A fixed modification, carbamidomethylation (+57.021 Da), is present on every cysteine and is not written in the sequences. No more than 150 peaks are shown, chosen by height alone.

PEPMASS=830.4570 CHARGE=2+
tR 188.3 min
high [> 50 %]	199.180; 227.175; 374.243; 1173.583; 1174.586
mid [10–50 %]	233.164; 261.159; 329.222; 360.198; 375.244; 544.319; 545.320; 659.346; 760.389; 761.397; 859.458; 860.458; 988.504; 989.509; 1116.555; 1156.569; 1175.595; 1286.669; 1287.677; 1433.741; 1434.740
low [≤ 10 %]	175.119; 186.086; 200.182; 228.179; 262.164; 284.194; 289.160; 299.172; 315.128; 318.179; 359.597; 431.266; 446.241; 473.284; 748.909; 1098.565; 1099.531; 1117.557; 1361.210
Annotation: no ion series assigned
Interpretation: no peptide assigned
Observed mass: 1658.899 Da

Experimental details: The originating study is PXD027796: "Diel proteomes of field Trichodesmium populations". Conditions of this sample: organism: Trichodesmium; material: colonies of mixed morphology; setting: open ocean surface, subtropical Atlantic; extract: SDS protein extract, tryptic digest. Peptides were produced with trypsin as the protease. The mass spectrometer was Q Exactive HF.